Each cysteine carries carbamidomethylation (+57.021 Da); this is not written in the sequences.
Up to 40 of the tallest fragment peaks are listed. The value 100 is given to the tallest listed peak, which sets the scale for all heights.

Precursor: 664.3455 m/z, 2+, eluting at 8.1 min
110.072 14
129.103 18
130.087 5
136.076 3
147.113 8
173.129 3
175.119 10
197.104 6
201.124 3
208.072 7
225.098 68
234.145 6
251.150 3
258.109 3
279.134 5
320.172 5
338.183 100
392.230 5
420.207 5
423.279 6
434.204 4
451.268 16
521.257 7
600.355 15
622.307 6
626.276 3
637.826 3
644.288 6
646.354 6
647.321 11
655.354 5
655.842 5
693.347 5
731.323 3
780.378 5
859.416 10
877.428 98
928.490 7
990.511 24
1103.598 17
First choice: SHLIPSATTGESK (confident)
Explained intensity: 79% | Backbone bonds with an ion: 10 of 12 | Measured neutral mass: 1326.676 Da | Residues whose order the peaks leave open: S1-H2, G10-E11
Peaks accounted for: 147.113 y1 | 234.145 y2 | 420.207 y4 | 521.257 y5 | 622.307 y6 | 693.347 y7 | 780.378 y8 | 877.428 y9 | 990.511 y10 | 1103.598 y11 | 225.098 b2 | 338.183 b3 | 451.268 b4 | 129.103 y1-H2O | 130.087 y1-NH3 | 859.416 y9-H2O | 320.172 b3-H2O | 197.104 a2 | 251.150 int(HL) | 110.072 imm(H)

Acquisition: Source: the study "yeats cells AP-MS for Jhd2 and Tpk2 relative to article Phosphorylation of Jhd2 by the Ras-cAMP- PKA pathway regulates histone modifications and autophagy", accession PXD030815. The sample was obtained from Saccharomyces cerevisiae. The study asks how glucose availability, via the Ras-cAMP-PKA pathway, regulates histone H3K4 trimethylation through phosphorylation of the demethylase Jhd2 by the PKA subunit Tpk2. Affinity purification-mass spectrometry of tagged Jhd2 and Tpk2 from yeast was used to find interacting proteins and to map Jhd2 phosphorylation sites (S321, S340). Experimental condition: material: affinity-purified protein complexes from cell lysate; medium: YPD rich medium; time: grown to OD600 1.0; extract: anti-FLAG or IgG bead affinity purification, on-bead trypsin digest. Proteolysis: trypsin. Instrument: Q Exactive HF (fragmentation by HCD).